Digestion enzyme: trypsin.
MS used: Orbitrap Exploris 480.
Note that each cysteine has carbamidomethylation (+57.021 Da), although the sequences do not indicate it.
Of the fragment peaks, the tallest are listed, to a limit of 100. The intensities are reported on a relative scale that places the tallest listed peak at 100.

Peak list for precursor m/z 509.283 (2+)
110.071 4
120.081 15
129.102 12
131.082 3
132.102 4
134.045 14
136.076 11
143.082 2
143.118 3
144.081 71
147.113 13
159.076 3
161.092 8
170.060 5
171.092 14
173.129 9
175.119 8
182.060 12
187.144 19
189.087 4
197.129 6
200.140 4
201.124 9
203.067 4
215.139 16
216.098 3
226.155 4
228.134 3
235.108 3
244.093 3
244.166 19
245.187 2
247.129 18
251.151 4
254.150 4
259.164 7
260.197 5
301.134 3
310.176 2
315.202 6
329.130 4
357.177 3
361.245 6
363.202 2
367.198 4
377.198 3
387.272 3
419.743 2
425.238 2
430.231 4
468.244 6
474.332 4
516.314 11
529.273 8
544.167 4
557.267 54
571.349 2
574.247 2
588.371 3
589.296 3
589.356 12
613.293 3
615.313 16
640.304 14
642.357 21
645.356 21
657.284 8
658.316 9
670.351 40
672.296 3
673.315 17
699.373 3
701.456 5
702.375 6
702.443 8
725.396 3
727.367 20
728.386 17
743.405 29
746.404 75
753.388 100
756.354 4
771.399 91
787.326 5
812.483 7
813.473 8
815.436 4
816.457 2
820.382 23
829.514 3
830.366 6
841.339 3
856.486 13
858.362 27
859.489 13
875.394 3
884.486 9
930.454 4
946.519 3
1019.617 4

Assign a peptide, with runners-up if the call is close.
1) ASITEELVR - near certain

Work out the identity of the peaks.
175.12: y(1), 387.27: y(3), 516.31: y(4), 645.36: y(5), 746.40: y(6), 859.49: y(7), 946.52: y(8), 159.08: b(2), 728.39: y(6)-H2O, 254.15: b(3)-H2O, 131.08: a(2), 244.17: a(3)
Probable second peptide in the scan: TSQLNLTLK (2+), giving 147.11: y(1), 189.09: b(2), 260.20: y(2), 361.25: y(3), 430.23: b(4), 474.33: y(4), 588.37: y(5), 701.46: y(6), 829.51: y(7)